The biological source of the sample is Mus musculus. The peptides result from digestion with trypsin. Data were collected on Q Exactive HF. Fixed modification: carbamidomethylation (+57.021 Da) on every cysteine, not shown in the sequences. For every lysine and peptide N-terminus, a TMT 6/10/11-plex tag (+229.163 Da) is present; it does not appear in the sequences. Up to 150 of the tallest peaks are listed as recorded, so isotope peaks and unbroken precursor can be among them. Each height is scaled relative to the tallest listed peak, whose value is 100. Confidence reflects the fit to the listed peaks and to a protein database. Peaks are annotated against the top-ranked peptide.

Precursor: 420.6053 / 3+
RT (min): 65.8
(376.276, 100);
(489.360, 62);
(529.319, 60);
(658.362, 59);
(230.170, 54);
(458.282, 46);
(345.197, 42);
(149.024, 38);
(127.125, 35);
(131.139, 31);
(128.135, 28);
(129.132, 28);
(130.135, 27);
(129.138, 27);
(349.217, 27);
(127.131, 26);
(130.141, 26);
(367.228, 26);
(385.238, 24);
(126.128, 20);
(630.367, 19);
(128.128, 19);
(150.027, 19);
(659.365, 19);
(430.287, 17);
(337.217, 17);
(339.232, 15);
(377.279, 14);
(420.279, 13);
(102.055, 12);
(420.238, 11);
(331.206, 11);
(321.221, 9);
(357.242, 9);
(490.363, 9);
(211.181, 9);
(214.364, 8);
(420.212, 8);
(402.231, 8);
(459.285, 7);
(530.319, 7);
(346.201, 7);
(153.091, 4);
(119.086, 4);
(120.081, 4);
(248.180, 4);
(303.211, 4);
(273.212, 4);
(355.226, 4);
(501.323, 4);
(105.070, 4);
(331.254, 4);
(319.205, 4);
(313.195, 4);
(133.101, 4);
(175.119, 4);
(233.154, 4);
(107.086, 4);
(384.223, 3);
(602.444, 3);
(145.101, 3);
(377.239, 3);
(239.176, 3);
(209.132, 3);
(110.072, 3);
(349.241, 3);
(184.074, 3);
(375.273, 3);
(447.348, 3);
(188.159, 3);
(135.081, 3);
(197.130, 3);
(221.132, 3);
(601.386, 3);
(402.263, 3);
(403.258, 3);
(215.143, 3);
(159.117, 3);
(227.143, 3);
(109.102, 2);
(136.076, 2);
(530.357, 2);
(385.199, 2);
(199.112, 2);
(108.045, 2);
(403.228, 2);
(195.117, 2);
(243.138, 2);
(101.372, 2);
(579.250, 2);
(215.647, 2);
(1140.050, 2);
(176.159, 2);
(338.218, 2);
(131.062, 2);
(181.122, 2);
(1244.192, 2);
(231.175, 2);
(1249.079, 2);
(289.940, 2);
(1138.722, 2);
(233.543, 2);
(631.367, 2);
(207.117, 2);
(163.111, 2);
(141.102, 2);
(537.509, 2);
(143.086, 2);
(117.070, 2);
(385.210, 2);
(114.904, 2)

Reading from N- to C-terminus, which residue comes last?
That is lysine (K).

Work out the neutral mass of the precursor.
The m/z less the proton mass (1.00728), all multiplied by 3, is 1258.794 Da.

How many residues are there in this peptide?
Residue count: 7.

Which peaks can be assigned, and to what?
- y1 +K, 376.276
- y2 +I, 489.360
- y3 +I, 602.444
- b1 +D, 345.197
- b2 +I, 458.282
- b3 +A, 529.319
- b4 +E, 658.362
- y4-H2O++, 357.242
- a2, 430.287
- a3, 501.323
- a4, 630.367
- Imm-E, 102.055
- tag ion, 230.170
- reporter ion, 126.128
- reporter ion, 127.125
- reporter ion, 127.131
- reporter ion, 128.128
- reporter ion, 128.135
- reporter ion, 129.132
- reporter ion, 129.138
- reporter ion, 130.135
- reporter ion, 130.141
- reporter ion, 131.139
- tag ion M+1, 231.175
- b1 M+1, 346.201
- y1 M+1, 377.279
- b2 M+1, 459.285
- y2 M+1, 490.363
- b3 M+1, 530.319
- a4 M+1, 631.367
- b4 M+1, 659.365

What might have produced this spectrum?
- DIAEIIK (almost certain, 98%)

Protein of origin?
Laminin subunit gamma-1 (Lamc1, P02468), residues 1576 to 1582.

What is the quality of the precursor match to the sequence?
The deviation from the calculated m/z of 420.6040 is +3.0 ppm.